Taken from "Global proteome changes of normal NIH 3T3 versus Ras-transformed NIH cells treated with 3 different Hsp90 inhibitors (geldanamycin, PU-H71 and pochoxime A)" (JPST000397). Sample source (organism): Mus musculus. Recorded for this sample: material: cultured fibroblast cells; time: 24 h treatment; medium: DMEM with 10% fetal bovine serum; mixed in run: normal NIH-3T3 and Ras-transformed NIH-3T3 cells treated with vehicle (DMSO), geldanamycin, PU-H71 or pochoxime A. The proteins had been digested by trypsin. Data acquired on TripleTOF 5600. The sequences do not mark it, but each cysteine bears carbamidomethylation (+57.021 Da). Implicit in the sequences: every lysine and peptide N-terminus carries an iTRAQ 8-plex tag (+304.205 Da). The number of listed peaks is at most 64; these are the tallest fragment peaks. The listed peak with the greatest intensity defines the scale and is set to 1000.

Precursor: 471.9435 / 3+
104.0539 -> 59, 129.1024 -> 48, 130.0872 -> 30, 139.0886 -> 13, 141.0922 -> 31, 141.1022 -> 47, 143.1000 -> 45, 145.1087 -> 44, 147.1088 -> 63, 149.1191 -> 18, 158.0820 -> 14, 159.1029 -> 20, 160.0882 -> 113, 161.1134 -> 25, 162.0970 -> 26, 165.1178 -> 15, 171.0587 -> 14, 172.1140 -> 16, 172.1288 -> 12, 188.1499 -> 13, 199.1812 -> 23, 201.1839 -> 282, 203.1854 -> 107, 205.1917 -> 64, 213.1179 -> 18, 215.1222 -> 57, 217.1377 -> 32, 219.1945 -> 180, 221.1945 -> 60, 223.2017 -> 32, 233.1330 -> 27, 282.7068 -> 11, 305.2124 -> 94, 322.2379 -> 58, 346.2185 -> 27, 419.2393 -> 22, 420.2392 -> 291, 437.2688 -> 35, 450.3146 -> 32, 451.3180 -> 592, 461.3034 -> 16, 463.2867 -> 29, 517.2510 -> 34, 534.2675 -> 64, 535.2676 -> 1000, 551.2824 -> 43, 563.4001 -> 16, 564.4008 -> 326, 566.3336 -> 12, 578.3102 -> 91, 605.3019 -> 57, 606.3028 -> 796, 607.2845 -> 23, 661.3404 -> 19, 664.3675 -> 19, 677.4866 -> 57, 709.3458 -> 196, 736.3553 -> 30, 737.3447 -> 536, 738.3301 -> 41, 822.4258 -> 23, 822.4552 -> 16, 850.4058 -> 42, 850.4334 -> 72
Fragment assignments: 104.0539 is Imm-M, 282.7068 is y(2)++, 305.2124 is tag ion, 420.2392 is b(1), 451.3180 is y(1), 517.2510 is b(2)-H2O, 535.2676 is b(2), 564.4008 is y(2), 578.3102 is a(3), 606.3028 is b(3), 677.4866 is y(3), 709.3458 is a(4), 737.3447 is b(4), 850.4334 is b(5)
Peptide matches:
* DDAMLLK (prob. 99%)
PTMs: only the fixed ones
Elemental formula: C48[13C]14H108N14[15N]2O18S
Theoretical neutral mass: 1412.8159 Da
Mass error: -5.1 ppm
Backbone bonds with an ion: 6 of 6
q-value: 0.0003
Neutral mass: 1412.809 Da
Order taken from the database: none